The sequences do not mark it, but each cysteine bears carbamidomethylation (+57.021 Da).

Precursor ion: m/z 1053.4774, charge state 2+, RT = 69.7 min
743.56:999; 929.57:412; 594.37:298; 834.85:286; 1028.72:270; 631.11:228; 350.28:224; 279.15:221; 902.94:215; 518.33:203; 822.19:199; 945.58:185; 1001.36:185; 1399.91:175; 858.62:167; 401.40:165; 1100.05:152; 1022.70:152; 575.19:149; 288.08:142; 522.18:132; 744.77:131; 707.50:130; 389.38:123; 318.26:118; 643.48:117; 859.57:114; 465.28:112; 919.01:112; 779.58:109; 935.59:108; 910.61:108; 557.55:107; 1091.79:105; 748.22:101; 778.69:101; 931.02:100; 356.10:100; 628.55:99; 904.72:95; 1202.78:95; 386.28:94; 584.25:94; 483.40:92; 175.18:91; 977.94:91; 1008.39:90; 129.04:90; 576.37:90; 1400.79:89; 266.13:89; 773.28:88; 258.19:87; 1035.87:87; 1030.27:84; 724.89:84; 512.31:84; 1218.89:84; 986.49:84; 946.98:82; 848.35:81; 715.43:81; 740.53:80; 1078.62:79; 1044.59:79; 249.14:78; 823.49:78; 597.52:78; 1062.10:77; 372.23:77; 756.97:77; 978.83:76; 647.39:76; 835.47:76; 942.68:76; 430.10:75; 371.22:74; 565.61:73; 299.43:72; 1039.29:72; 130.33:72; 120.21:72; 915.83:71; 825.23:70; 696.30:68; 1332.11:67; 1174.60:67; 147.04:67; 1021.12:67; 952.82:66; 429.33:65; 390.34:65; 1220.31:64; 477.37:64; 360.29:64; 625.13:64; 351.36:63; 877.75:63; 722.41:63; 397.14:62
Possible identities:
  M[Oxidation]MADEIANDAVADPAGELTR: 0.65
  MM[Oxidation]ADEIANDAVADPAGELTR: 0.35
Same sequence; the site is what is uncertain.
Fragment matches, taking the likeliest candidate: y7+ at 743.56, y9+ at 929.57, b5+ at 594.37, y10+ at 1028.72, b3+ at 350.28, b2+ at 279.15, y4+ at 518.33, y14+ at 1399.91, y8+ at 858.62, b6+ at 707.50, y3+ at 389.38, y8+ isotope at 859.57, b4+ at 465.28, y1+ at 175.18, y14+ isotope at 1400.79, b10+ at 1078.62, prec-H2O++ at 1044.59, y15++ at 756.97, a1+ at 120.21, b3+ isotope at 351.36

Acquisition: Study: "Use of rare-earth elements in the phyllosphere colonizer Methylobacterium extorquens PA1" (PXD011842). Organism: Methylorubrum extorquens PA1. Recorded for this sample: strain: PA1; material: bacterial cells. Digested with trypsin. Spectra from Orbitrap Fusion, fragmentation method HCD. The fragment scans are low resolution (about ±0.5 m/z).